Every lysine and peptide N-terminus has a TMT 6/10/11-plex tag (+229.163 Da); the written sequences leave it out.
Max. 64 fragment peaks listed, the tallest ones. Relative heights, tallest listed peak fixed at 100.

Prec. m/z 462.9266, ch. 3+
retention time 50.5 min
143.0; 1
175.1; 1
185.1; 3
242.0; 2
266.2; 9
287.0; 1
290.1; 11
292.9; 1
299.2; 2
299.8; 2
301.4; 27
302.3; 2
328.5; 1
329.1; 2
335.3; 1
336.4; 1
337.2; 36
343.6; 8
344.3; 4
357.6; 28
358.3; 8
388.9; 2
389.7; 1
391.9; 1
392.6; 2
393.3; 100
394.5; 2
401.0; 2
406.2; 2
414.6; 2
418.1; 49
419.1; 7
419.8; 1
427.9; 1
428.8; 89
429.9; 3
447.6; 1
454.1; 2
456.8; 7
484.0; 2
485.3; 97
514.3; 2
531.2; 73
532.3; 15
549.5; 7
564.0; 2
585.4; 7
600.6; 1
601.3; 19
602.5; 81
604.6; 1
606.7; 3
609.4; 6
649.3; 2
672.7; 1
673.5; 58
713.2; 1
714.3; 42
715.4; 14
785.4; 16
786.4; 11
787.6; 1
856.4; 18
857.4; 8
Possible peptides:
1) QGWLAALQDR: 99%
Modified residues: only the fixed ones
Chemical formula: C59[13C]4H100N17[15N]O17
Monoisotopic mass: 1385.7618 Da
Share of listed intensity explained: 83%
Backbone bonds with an ion: 8 of 9
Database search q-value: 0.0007
Protein's organism: Homo sapiens
Stretches of unproven order: G2-W3
Fragment matches: y2+ +DR at 290.1 | y3+ +Q at 418.1 | y4+ +L at 531.2 | y4++ at 266.2 | y5+ +A at 602.5 | y6++ +A at 337.2 | b1+ +Q at 358.3 | b3+ +GW at 601.3 | b4+ +L at 714.3 | b4++ at 357.6 | b5+ +A at 785.4 | b5++ at 393.3 | b6+ +A at 856.4 | b6++ at 428.8 | b7++ +L at 485.3 | b8++ +Q at 549.5 | b9++ +D at 606.7 | b3++ or y5++ at 301.4 | prec-H2O+++ at 456.8 | y3+ isotope at 419.1 | y4+ isotope at 532.3 | b4+ isotope at 715.4 | b6+ isotope at 857.4

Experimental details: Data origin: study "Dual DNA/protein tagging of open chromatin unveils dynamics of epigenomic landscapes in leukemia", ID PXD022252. The sample material stems from Homo sapiens. The study introduces iDAPT, a combined transposase/peroxidase method that tags DNA and proteins at accessible chromatin, and uses iDAPT-MS to identify proteins bound to open chromatin. It was applied to human leukemia cell lines, including granulocytic differentiation of acute promyelocytic leukemia cells. Conditions are multiplexed by TMT labelling within each run. Biotin-labelled nuclear lysates enriched on streptavidin beads, on-bead LysC/trypsin digestion, TMT labelling, pooling, basic reversed-phase fractionation into 24 fractions; nanoLC on Accucore C18, Orbitrap Fusion with SPS-MS3 TMT quantification. The sample: material: nuclear lysate; extract: streptavidin enrichment of biotin-tagged chromatin proteins. The peptides result from digestion with trypsin. Recorded with CID fragmentation (instrument: LTQ Orbitrap). Fragments were measured at unit resolution, so match them within 0.5 m/z.